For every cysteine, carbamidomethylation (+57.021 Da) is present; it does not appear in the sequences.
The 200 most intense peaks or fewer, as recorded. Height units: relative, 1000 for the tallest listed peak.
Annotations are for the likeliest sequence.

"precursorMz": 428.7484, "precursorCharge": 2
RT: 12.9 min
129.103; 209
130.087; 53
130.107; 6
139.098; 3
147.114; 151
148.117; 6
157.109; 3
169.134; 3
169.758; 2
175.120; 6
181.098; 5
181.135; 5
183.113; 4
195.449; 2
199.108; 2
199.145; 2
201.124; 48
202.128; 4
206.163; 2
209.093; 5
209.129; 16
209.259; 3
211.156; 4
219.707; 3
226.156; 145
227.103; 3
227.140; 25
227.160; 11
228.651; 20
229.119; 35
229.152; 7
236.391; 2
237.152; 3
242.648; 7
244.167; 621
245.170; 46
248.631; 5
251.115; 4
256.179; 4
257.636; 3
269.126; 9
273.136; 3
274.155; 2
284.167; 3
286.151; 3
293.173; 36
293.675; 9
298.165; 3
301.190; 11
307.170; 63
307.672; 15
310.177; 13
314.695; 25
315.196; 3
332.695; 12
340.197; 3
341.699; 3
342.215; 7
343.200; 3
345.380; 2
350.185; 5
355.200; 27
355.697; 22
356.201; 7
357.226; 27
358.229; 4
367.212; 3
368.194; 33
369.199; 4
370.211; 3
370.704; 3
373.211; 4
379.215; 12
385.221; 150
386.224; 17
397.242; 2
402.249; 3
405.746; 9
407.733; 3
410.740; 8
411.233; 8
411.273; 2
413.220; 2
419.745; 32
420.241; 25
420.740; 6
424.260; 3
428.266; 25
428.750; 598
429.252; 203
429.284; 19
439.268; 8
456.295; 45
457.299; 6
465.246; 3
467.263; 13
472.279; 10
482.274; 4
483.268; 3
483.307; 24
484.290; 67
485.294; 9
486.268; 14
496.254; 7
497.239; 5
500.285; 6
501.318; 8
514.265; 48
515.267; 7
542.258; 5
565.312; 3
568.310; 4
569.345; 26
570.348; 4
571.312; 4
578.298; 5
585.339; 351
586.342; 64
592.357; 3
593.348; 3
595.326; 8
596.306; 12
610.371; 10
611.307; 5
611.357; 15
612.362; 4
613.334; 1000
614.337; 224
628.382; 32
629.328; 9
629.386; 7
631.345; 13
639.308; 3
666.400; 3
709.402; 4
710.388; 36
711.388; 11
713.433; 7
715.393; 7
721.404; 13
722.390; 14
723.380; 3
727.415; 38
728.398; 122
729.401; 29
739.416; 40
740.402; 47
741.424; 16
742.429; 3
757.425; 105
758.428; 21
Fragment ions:
- y1 +K, 147.11
- y2 +P, 244.17
- y3 +E, 373.21
- y4 +V, 472.28
- y5 +R, 628.38
- y5²⁺, 314.70
- y6 +E, 757.43
- y6²⁺, 379.22
- b2 +VE, 229.12
- b3 +R, 385.22
- b4 +V, 484.29
- b4²⁺, 242.65
- b5 +E, 613.33
- b5²⁺, 307.17
- b6 +P, 710.39
- b6²⁺, 355.70
- y1-H2O, 129.10
- y1-NH3, 130.09
- y2-H2O, 226.16
- y2-NH3, 227.14
- y3-H2O, 355.20
- y5-H2O, 610.37
- y5-NH3, 611.36
- y6-H2O, 739.42
- y6-NH3, 740.40
- y6-H2O²⁺, 370.21
- y6-NH3²⁺, 370.70
- b3-H2O, 367.21
- b3-NH3, 368.19
- b4-NH3, 467.26
- b5-H2O, 595.33
- b5-NH3, 596.31
- b5-H2O²⁺, 298.17
- a2, 201.12
- a3, 357.23
- a4, 456.30
- a5, 585.34
- precursor-H2O²⁺, 419.75
- precursor-NH3²⁺, 420.24
- precursor²⁺, 428.75
- int. EP-CO, 199.11
- int. EP-H2O, 209.09
- int. EP, 227.10
- int. RV, 256.18
- int. ER, 286.15
- int. RVEP, 482.27
- int. ERVE, 514.27
- y1-H2O 13C, 130.11
- y1 13C, 148.12
- a2 13C, 202.13
- y2-H2O 13C, 227.16
- y2 13C, 245.17
- b5²⁺ 13C, 307.67
- y5²⁺ 13C, 315.20
- b6²⁺ 13C, 356.20
- a3 13C, 358.23
- b3-NH3 13C, 369.20
- b3 13C, 386.22
- precursor-NH3²⁺ 13C, 420.74
- precursor²⁺ 13C, 429.25
- a4 13C, 457.30
- b4 13C, 485.29
- int. ERVE 13C, 515.27
- a5 13C, 586.34
- y5-NH3 13C, 612.36
- b5 13C, 614.34
- y5 13C, 629.39
- b6 13C, 711.39
- y6 13C, 758.43
Peptide matches: {"VERVEPK": "confident, 99%"}
Monoisotopic mass: 855.4814 Da | Explained intensity: 87% | Source protein: Uncharacterized protein LOC113496134 (LOC113496134, A0A7E5VRY9) | Species: Trichoplusia ni | Observed mass: 855.482 Da | Stretches of unproven order: none

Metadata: The sample originates from Trichoplusia ni. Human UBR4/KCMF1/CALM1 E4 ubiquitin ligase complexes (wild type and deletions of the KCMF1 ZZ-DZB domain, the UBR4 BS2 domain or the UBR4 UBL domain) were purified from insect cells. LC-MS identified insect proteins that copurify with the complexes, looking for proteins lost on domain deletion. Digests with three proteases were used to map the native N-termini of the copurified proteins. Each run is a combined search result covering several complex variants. The sample: strain: High Five cells; material: purified recombinant human UBR4/KCMF1/CALM1 complex with copurified insect proteins; extract: HisTrap affinity and size-exclusion purification. The digest was prepared with trypsin. Instrument: Orbitrap Exploris 480 (fragmentation by HCD).